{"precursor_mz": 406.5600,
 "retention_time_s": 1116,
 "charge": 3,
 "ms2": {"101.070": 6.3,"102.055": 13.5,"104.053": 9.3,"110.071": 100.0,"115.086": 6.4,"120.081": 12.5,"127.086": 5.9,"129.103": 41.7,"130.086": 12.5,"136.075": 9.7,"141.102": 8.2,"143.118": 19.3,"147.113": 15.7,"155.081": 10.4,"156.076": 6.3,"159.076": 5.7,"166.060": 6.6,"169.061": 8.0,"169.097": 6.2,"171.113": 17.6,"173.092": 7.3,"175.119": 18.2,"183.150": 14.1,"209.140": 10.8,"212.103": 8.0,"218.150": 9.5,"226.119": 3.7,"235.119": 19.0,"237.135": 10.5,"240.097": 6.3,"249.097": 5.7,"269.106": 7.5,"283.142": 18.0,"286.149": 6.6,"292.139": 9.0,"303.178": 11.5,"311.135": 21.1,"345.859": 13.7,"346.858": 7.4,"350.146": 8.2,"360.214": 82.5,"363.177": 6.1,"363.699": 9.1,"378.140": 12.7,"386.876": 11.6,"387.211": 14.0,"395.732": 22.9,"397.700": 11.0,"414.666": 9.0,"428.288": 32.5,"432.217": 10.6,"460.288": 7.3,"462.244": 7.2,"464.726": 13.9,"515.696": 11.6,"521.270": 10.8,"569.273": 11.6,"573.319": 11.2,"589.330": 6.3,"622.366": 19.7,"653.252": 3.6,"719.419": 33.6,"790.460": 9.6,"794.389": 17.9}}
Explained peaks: 147.113 [y1 +K], 218.150 [y2 +A], 428.288 [y4 +PL], 622.366 [y6 +GH], 719.419 [y7 +P], 360.214 [y7 2+], 790.460 [y8 +A], 395.732 [y8 2+], 129.103 [y1-H2O], 130.086 [y1-NH3], 169.061 [b2-H2O], 240.097 [b3-H2O], 311.135 [b4-H2O], 102.055 [a1], 159.076 [a2], 127.086 [int. PG-CO], 141.102 [int. AP-CO], 143.118 [int. AV-CO], 155.081 [int. PG], 169.097 [int. AP], 171.113 [int. AV], 226.119 [int. APG], 235.119 [int. HP], 292.139 [int. PGH], 363.177 [int. APGH], 573.319 [int. PGHPLA], 110.071 [imm. H]
Shortlist: {"EGAAVAPGHPLAK": "near certain"}
PTMs: none; Molecular formula: C54H88N16O16; Calculated mass: 1216.6564 Da; Precursor error: +1.4 ppm; Cleavages seen: 6 of 12; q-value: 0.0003

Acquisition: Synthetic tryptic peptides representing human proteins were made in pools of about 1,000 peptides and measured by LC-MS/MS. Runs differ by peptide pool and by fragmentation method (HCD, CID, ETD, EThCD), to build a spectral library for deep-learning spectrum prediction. Sample conditions: run type: standard; material: synthetic tryptic peptide pool. Data were collected with HCD fragmentation on Orbitrap Fusion ETD. Sample: chemically synthesised peptides.